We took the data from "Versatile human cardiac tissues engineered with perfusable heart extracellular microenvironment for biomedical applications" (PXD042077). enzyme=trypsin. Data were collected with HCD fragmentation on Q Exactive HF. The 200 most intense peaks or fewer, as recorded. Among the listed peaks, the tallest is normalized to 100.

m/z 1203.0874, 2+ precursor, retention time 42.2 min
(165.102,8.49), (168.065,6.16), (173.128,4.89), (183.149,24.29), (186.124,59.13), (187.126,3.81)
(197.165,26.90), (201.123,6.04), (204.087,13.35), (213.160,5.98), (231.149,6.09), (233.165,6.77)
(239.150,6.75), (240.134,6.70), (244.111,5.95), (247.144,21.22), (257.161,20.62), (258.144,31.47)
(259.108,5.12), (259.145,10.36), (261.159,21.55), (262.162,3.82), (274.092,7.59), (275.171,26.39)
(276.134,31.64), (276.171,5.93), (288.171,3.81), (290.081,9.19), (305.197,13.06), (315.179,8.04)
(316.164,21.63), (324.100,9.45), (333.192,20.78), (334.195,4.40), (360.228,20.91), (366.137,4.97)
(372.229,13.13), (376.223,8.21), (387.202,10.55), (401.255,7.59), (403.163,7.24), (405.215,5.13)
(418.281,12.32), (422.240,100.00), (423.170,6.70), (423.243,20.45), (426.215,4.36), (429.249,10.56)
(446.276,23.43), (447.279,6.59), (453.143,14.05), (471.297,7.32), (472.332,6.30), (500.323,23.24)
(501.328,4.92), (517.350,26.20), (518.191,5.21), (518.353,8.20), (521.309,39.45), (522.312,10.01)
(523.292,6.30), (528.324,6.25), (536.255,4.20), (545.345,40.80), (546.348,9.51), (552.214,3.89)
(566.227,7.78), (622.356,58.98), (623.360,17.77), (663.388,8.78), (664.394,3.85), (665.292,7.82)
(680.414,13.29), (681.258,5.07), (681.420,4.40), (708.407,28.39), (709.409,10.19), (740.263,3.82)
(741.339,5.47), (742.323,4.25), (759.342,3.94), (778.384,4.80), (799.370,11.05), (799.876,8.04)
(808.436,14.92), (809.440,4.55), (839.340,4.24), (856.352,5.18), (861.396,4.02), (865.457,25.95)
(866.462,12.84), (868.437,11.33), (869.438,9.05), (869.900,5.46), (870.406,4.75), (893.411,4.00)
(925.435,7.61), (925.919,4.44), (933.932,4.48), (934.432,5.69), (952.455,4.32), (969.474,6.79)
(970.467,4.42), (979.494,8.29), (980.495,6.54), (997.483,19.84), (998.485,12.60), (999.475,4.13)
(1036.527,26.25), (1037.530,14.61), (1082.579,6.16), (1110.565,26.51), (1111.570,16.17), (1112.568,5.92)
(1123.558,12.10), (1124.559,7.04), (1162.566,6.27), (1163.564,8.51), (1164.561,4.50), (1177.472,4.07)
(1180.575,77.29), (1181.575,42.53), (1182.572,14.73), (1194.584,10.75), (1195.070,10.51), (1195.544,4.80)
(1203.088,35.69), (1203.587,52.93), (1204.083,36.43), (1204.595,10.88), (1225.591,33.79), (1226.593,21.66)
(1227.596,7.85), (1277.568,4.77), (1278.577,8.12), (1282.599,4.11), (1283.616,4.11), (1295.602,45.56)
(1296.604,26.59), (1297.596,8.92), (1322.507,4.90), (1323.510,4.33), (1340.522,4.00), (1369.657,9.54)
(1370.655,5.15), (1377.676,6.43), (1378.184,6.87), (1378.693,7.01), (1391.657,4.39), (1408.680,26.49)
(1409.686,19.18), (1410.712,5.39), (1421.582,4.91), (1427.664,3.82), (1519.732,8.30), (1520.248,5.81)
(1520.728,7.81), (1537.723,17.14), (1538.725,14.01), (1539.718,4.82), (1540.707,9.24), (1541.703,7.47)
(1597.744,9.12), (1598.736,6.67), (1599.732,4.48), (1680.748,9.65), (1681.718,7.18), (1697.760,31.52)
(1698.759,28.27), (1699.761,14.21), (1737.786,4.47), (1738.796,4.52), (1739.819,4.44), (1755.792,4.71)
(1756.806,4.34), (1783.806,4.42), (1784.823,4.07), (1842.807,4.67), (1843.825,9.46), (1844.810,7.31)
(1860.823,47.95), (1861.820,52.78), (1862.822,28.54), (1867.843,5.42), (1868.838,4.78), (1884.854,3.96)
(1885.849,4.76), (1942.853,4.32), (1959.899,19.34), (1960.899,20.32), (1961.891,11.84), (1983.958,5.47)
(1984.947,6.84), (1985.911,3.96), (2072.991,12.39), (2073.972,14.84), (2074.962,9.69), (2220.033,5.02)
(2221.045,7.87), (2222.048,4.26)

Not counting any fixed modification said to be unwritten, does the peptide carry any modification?
Yes, this peptide has carbamidomethylation on the N-terminus and carbamidomethylation on C6.

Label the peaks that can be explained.
- 275.171: y_2
- 422.240: y_3
- 521.309: y_4
- 622.356: y_5
- 808.436: y_6
- 865.457: y_7
- 979.494: y_8
- 1036.527: y_9
- 1123.558: y_10
- 1180.575: y_11
- 1295.602: y_12
- 1408.680: y_13
- 1537.723: y_14
- 1697.760: y_15
- 1860.823: y_16
- 1959.899: y_17
- 2072.991: y_18
- 2220.033: y_19
- 186.124: b_1
- 333.192: b_2
- 446.276: b_3
- 545.345: b_4
- 708.407: b_5
- 868.437: b_6
- 997.483: b_7
- 1110.565: b_8
- 1225.591: b_9
- 1369.657: b_11
- 1540.707: b_13
- 1597.744: b_14
- 799.370: b_14++
- 1783.806: b_15
- 1884.854: b_16
- 257.161: y_2-H2O
- 258.144: y_2-NH3
- 405.215: y_3-NH3
- 1162.566: y_11-H2O
- 1278.577: y_12-NH3
- 1391.657: y_13-NH3
- 1680.748: y_15-NH3
- 1842.807: y_16-H2O
- 1942.853: y_17-NH3
- 315.179: b_2-H2O
- 316.164: b_2-NH3
- 429.249: b_3-NH3
- 1867.843: b_16-NH3
- 933.932: b_16-H2O++
- 305.197: a_2
- 418.281: a_3
- 517.350: a_4
- 680.414: a_5
- 1203.088: precursor++
- 173.128: TV-CO internal
- 201.123: TV internal
- 213.160: LV internal
- 233.165: FL-CO internal
- 244.111: GW internal
- 247.144: VF internal
- 261.159: FL internal
- 276.134: FQ internal
- 290.081: C[Carbamidomethyl]E internal
- 324.100: YC[Carbamidomethyl] internal
- 360.228: FLV internal
- 376.223: LVY internal
- 387.202: WTV internal
- 403.163: C[Carbamidomethyl]EI internal
- 423.170: VYC[Carbamidomethyl] internal
- 453.143: YC[Carbamidomethyl]E internal
- 518.191: C[Carbamidomethyl]EID internal
- 523.292: FLVY internal
- 536.255: LVYC[Carbamidomethyl] internal
- 552.214: VYC[Carbamidomethyl]E internal
- 566.227: YC[Carbamidomethyl]EI internal
- 187.126: b_1 isotope
- 259.145: y_2-NH3 isotope
- 262.162: FL internal isotope
- 334.195: b_2 isotope
- 423.243: y_3 isotope
- 447.279: b_3 isotope
- 518.353: a_4 isotope
- 522.312: y_4 isotope
- 546.348: b_4 isotope
- 623.360: y_5 isotope
- 681.420: a_5 isotope
- 709.409: b_5 isotope
- 799.876: b_14++ isotope
- 809.440: y_6 isotope
- 866.462: y_7 isotope
- 869.438: b_6 isotope
- 934.432: b_16-H2O++ isotope
- 980.495: y_8 isotope
- 998.485: b_7 isotope
- 1037.530: y_9 isotope
- 1111.570: b_8 isotope
- 1112.568: b_8 2nd isotope
- 1124.559: y_10 isotope
- 1163.564: y_11-H2O isotope
- 1164.561: y_11-H2O 2nd isotope
- 1181.575: y_11 isotope
- 1182.572: y_11 2nd isotope
- 1203.587: precursor++ isotope
- 1204.083: precursor++ 2nd isotope
- 1226.593: b_9 isotope
- 1227.596: b_9 2nd isotope
- 1296.604: y_12 isotope
- 1297.596: y_12 2nd isotope
- 1370.655: b_11 isotope
- 1409.686: y_13 isotope
- 1538.725: y_14 isotope
- 1539.718: y_14 2nd isotope
- 1541.703: b_13 isotope
- 1598.736: b_14 isotope
- 1599.732: b_14 2nd isotope
- 1698.759: y_15 isotope
- 1699.761: y_15 2nd isotope
- 1784.823: b_15 isotope
- 1843.825: y_16-H2O isotope
- 1861.820: y_16 isotope
- 1862.822: y_16 2nd isotope
- 1868.838: b_16-NH3 isotope
- 1885.849: b_16 isotope
- 1960.899: y_17 isotope
- 1961.891: y_17 2nd isotope
- 2221.045: y_19 isotope
- 2222.048: y_19 2nd isotope

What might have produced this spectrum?
[Carbamidomethyl]-KFLVYC[Carbamidomethyl]EIDGSGNGWTVFQK
Estimated confidence: highly likely